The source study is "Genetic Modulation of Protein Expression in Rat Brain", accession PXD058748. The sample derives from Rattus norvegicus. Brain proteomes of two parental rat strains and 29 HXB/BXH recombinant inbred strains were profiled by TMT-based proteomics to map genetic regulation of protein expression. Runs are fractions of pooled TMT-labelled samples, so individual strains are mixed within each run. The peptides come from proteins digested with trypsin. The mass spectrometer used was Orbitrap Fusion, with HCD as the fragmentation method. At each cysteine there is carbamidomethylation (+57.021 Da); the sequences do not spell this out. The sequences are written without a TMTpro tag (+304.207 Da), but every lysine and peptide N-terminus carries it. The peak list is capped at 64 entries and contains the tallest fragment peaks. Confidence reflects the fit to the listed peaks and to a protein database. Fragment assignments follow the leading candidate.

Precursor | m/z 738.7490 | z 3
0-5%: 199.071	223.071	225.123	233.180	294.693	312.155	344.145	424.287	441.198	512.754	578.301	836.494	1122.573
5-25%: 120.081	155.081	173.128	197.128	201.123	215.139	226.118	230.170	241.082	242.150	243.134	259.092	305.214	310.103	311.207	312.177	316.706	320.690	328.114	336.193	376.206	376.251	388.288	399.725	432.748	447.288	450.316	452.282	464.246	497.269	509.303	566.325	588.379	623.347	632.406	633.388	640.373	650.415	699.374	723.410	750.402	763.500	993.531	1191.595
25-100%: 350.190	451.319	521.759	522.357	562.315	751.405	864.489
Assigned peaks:
mz,ion
451.319,y1 +K
522.357,y2 +A
650.415,y3 +Q
763.500,y4 +L
452.282,b1 +F
509.303,b2 +G
566.325,b3 +G
623.347,b4 +G
751.405,b5 +Q
864.489,b6 +L
993.531,b7 +E
1122.573,b8 +E
632.406,y3-H2O
633.388,y3-NH3
723.410,y10-H2O^2
1191.595,b9-H2O
424.287,a1
836.494,a6
173.128,int(SL-CO)
201.123,int(SL)
215.139,int(LE-CO)
225.123,int(LE-H2O)
241.082,int(EE-H2O)
242.150,int(QL)
243.134,int(LE)
259.092,int(EE)
120.081,imm. F
305.214,intact tag
Plausible peptides:
#1 FGGGQLEESLELQAK, secure
PTMs: only the fixed ones
Elemental formula: C86[13C]14H162N20[15N]4O31
Theoretical neutral mass: 2213.2189 Da
Precursor mass error: +2.8 ppm
Share of listed intensity explained: 57%
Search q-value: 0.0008
Protein match: Methionine--tRNA ligase, cytoplasmic (Mars1, A0A8I5ZKR4)
Protein positions: 819-833
Residues whose order the peaks leave open: S9-E11